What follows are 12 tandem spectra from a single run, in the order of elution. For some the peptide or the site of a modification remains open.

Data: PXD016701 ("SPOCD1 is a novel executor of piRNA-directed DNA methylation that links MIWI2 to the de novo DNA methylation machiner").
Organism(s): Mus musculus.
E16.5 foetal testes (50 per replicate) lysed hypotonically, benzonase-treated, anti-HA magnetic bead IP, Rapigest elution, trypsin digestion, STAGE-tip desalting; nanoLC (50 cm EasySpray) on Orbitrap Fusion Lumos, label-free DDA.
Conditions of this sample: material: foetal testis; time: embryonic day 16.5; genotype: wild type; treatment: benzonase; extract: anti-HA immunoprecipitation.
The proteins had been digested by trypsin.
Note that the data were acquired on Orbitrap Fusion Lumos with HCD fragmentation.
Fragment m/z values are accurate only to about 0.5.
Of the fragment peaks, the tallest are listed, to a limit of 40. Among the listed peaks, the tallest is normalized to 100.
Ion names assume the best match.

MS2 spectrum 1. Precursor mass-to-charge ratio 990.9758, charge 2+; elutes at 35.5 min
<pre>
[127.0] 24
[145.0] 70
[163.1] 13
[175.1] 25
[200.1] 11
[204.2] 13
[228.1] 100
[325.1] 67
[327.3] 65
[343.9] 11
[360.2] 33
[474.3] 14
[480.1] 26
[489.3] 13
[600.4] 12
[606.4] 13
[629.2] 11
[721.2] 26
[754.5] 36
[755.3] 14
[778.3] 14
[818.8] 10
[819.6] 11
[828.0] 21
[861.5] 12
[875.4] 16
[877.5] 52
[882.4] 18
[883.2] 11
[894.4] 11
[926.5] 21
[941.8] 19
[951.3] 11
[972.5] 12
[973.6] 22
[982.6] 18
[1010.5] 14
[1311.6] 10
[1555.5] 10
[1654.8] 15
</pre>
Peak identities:
175.1  y_1
360.2  y_3
489.3  y_4
754.5  y_6
882.4  y_7
1010.5  y_8
1311.6  y_11
1555.5  y_13
778.3  y_13²⁺
1654.8  y_14
828.0  y_14²⁺
877.5  y_15²⁺
941.8  y_16²⁺
228.1  b_2
327.3  b_3
818.8  y_14-H2O²⁺
200.1  a_2
755.3  y_6 iso1
Top candidate: VQVVDEEGDQQHQEGKR (99%)
Molecular formula: C80H129N27O32 | Matched intensity: 52% | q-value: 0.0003 | Residues whose order the peaks leave open: D5-E6, E7-D9, H12-Q13, G15-K16

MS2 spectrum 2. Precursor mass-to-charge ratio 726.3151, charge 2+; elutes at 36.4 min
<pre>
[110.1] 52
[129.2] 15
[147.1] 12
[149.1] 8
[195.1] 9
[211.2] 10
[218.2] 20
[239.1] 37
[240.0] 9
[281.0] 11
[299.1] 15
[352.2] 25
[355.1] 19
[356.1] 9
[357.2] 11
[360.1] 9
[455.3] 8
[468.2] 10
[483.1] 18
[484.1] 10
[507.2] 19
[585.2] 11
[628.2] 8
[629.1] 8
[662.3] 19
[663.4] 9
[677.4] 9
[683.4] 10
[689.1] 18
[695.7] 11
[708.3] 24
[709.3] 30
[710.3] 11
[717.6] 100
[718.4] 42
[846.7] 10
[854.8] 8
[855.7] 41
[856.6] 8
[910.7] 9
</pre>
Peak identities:
147.1  y_1
218.2  y_2
507.2  y_4
239.1  b_2
468.2  b_5
129.2  y_1-H2O
211.2  a_2
717.6  precursor-H2O²⁺
Top candidate: HTGTASFQDC(cam)EAK (90%)
Molecular formula: C59H90N18O23S | Matched intensity: 31% | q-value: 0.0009 | Residues whose order the peaks leave open: H1-T2, G3-A5, S6-D9, C10-E11

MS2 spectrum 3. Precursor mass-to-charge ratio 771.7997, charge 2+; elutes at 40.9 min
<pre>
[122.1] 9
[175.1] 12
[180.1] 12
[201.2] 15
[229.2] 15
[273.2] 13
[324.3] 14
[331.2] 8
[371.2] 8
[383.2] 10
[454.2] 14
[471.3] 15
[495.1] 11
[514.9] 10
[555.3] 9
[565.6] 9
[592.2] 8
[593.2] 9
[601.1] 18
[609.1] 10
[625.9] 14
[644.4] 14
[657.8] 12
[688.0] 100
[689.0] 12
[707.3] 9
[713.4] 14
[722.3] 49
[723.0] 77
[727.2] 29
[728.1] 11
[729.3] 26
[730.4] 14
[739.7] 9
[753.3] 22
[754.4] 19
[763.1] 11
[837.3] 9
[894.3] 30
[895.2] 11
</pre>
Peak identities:
175.1  y_1
495.1  y_3
609.1  y_4
723.0  y_5
837.3  y_6
894.3  y_7
601.1  y_9²⁺
657.8  y_10²⁺
707.3  y_11²⁺
229.2  b_2
592.2  y_4-NH3
324.3  b_3-H2O
471.3  b_4-H2O
201.2  a_2
763.1  precursor-H2O²⁺
895.2  y_7 iso1
Top candidate: EVLM(ox)C(cam)GNNNC(cam)C(cam)R (99%)
Molecular formula: C56H95N21O22S4 | Matched intensity: 38% | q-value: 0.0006 | Residues whose order the peaks leave open: M4-C5

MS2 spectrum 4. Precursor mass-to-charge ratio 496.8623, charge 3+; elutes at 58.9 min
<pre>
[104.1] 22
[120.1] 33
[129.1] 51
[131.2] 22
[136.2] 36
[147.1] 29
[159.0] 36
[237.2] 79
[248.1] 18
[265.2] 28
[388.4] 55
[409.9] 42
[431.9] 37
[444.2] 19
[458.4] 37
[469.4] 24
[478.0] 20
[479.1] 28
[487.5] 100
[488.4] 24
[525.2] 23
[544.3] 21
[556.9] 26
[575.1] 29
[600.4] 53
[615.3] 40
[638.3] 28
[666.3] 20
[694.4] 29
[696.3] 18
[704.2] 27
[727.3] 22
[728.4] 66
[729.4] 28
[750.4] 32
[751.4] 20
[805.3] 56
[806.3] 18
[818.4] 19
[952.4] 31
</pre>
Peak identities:
147.1  y_1
444.2  y_3
575.1  y_4
704.2  y_5
805.3  y_6
952.4  y_7
556.9  y_8²⁺
600.4  y_9²⁺
694.4  y_11²⁺
159.0  b_2
129.1  y_1-H2O
104.1  imm M
120.1  imm F
806.3  y_6 iso1
Top candidate: TGMSC(cam)FTEMC(cam)HK (99%)
Molecular formula: C59H93N17O20S4 | Matched intensity: 34% | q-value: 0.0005 | Residues whose order the peaks leave open: C10-H11

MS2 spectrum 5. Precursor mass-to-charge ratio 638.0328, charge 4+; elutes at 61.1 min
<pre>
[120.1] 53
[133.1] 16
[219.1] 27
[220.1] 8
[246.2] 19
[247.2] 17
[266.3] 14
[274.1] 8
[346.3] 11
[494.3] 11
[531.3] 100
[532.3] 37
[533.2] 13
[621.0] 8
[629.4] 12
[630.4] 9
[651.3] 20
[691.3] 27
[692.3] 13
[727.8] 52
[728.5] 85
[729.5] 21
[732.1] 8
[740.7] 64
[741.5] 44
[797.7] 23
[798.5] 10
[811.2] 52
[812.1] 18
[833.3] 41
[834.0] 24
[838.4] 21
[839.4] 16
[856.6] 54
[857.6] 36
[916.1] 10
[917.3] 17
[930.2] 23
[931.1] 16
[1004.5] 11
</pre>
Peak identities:
531.3  y_4
266.3  y_4²⁺
691.3  y_5
346.3  y_5²⁺
838.4  y_6
651.3  b_6
727.8  b_14²⁺
856.6  b_16²⁺
930.2  b_17²⁺
120.1  imm F
532.3  y_4 iso1
692.3  y_5 iso1
Top candidate: KPC(cam)PPAPC(cam)AHPSPGPC(cam)FC(cam)PVC(cam)R (60%) or none of these (40%)

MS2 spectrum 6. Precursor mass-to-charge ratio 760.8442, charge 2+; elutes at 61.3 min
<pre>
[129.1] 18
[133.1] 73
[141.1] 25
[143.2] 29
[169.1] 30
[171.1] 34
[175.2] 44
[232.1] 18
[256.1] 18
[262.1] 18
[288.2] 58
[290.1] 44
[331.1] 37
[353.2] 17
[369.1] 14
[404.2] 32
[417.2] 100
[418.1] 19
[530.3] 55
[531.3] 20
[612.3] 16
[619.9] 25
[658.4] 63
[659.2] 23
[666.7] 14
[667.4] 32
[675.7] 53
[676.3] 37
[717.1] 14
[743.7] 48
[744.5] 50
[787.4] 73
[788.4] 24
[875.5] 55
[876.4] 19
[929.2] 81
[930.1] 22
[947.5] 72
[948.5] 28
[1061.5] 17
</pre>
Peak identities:
175.2  y_1
288.2  y_2
417.2  y_3
530.3  y_4
658.4  y_5
787.4  y_6
947.5  y_7
1061.5  y_8
675.7  y_10²⁺
171.1  b_2
331.1  b_3
717.1  b_6-NH3
143.2  a_2
418.1  y_3 iso1
659.2  y_5 iso1
788.4  y_6 iso1
948.5  y_7 iso1
Top candidate: VAC(cam)ENC(cam)EQIELR (99%)
Molecular formula: C60H101N19O23S2 | Matched intensity: 51% | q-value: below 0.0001 | Residues whose order the peaks leave open: V1-A2

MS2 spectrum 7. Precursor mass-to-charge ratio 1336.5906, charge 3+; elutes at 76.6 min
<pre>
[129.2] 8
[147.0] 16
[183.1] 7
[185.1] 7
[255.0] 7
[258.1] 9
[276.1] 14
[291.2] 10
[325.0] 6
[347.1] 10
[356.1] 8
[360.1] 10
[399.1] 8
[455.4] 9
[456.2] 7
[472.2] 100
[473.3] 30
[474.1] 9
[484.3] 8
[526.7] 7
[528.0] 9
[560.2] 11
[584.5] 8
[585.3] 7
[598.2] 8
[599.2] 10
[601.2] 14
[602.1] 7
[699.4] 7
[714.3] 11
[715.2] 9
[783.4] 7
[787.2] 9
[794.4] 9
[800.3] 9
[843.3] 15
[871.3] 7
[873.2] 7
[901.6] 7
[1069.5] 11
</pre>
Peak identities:
147.0  y_1
276.1  y_2
472.2  y_4
601.2  y_5
714.3  y_6
843.3  y_7
1069.5  y_9
794.4  y_13²⁺
360.1  b_3
258.1  y_2-H2O
800.3  b_8-H2O
871.3  b_9-H2O
473.3  y_4 iso1
602.1  y_5 iso1
Top candidate: ETEVSKGSAESPDEGITTTEGEGEC(cam)EQTPEELEPVEK (90%)
Molecular formula: C163H259N41O74S | Matched intensity: 55% | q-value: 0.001 | Residues whose order the peaks leave open: E1-E3, V4-E24, C25-T28, P29-E30, P34-V35

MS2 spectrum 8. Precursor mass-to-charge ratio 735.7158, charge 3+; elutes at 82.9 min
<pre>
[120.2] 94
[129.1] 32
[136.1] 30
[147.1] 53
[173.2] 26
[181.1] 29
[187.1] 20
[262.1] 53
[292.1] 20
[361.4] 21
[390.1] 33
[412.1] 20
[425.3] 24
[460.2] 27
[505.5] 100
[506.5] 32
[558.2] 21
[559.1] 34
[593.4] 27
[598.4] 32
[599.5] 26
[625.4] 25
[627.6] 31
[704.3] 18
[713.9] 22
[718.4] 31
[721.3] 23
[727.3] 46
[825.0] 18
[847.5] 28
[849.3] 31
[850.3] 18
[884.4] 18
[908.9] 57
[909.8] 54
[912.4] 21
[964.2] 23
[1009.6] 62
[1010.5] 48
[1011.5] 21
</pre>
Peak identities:
147.1  y_1
598.4  y_5
727.3  y_6
912.4  y_8
1009.6  y_9
505.5  y_9²⁺
262.1  b_2
390.1  b_3
558.2  b_5
721.3  b_6
361.4  b_6²⁺
849.3  b_7
425.3  b_7²⁺
129.1  y_1-H2O
704.3  b_6-NH3
120.2  imm F
136.1  imm Y
850.3  b_7 iso1
1010.5  y_9 iso1
Top candidate: NM(ox)QPAYQVTFPGQEPILKK (99%)
Molecular formula: C100H157N25O29S | Matched intensity: 56% | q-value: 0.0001 | Residues whose order the peaks leave open: N1-M2, P4-A5, V8-F10, G12-Q13, P15-K18

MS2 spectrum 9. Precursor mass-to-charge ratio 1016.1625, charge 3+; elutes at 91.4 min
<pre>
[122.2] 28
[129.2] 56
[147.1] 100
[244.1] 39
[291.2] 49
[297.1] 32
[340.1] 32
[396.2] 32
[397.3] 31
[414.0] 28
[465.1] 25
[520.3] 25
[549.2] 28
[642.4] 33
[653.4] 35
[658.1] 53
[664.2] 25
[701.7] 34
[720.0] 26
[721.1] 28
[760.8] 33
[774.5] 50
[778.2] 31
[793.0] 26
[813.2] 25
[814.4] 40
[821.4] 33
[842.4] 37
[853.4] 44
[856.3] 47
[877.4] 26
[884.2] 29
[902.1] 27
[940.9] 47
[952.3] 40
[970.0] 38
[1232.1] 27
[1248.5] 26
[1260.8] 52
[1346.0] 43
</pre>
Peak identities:
842.4  y_8
853.4  y_16²⁺
793.0  y_23³⁺
1232.1  y_24²⁺
1260.8  y_25²⁺
1346.0  y_27²⁺
244.1  b_2
414.0  b_4
1248.5  y_11-NH3
340.1  b_3-NH3
396.2  b_4-H2O
653.4  b_7-H2O
821.4  b_9-H2O
760.8  y_22³⁺ or y_14²⁺
Top candidate: QDLGLGSPAQLSSSGKPGTPYYSFSATSSR (90%)
Molecular formula: C132H204N36O47 | Matched intensity: 33% | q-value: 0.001 | Residues whose order the peaks leave open: Q1-D2, P8-S14, G15-Y22, S23-R30

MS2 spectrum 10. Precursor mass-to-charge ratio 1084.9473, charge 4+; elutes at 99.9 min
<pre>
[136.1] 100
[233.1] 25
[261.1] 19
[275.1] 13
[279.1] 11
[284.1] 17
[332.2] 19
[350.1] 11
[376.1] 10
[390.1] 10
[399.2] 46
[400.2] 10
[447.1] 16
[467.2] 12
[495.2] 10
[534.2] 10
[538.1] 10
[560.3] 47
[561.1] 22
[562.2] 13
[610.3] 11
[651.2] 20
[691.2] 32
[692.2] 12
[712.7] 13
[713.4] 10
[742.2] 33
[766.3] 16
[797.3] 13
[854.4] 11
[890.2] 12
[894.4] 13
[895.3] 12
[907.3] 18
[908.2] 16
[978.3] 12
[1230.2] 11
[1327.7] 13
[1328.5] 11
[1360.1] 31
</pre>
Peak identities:
467.2  y_3
538.1  y_4
651.2  y_5
766.3  y_6
894.4  y_7
560.3  y_9²⁺
742.2  y_19³⁺
390.1  b_3
691.2  b_6
854.4  b_7
275.1  b_2-H2O
136.1  imm Y
692.2  b_6 iso1
Top candidate: (ac)-SYPADDYESEAAYDPYAYPGDYDM(ox)HTGDPKQDLAYER (90%)
Molecular formula: C191H258N44O71S | Matched intensity: 44% | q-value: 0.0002 | Residues whose order the peaks leave open: S1-P3, A4-D6, E8-Y18, P19-D28, P29-K30, Y35-R37

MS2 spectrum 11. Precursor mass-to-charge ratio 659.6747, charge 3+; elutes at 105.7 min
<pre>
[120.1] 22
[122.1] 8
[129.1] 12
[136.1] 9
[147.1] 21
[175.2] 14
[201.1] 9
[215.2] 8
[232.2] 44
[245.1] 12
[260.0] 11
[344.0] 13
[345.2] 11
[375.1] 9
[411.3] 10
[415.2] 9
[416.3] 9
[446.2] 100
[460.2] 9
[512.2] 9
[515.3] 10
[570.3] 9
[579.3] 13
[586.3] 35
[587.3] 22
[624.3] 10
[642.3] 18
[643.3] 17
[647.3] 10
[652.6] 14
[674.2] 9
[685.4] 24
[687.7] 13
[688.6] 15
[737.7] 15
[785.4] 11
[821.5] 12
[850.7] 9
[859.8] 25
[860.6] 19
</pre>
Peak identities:
147.1  y_1
416.3  y_3
586.3  y_5
685.4  y_6
652.6  y_11²⁺
737.7  y_13²⁺
859.8  y_15²⁺
260.0  b_2
375.1  b_3
674.2  b_6
821.5  b_7
647.3  b_11²⁺
129.1  y_1-H2O
232.2  a_2
515.3  y_4 or y_9²⁺
120.1  imm F
Top candidate: C(cam)VDEVAFQDEVVAVLRK (99%)
Molecular formula: C86H141N23O28S | Matched intensity: 43% | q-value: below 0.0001 | Residues whose order the peaks leave open: C1-V2, V5-A6, Q8-V11, A13-V14, L15-R16

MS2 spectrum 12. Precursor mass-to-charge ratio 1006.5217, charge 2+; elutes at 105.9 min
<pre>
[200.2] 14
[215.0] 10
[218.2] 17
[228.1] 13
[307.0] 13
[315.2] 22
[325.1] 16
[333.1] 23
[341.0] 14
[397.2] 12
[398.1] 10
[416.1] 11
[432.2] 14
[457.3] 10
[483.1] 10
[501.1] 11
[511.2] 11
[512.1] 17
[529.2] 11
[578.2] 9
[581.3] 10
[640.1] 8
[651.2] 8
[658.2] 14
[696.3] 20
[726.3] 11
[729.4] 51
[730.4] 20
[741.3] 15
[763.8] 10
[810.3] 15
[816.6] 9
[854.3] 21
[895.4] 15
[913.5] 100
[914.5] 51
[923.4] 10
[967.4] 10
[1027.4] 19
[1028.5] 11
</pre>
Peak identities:
218.2  y_2
333.1  y_3
432.2  y_4
729.4  y_7
816.6  y_8
913.5  y_9
457.3  y_9²⁺
1027.4  y_10
315.2  b_3
416.1  b_4
529.2  b_5
658.2  b_6
895.4  y_9-H2O
511.2  b_5-H2O
640.1  b_6-H2O
741.3  b_7-H2O
854.3  b_8-H2O
967.4  b_9-H2O
501.1  a_5
730.4  y_7 iso1
914.5  y_9 iso1
1028.5  y_10 iso1
Top candidate: GPC(cam)TLETLINPSPSIVDAK (99%)
Molecular formula: C87H146N22O30S | Matched intensity: 68% | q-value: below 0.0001 | Residues whose order the peaks leave open: G1-C3, T7-I9, P13-I15, A18-K19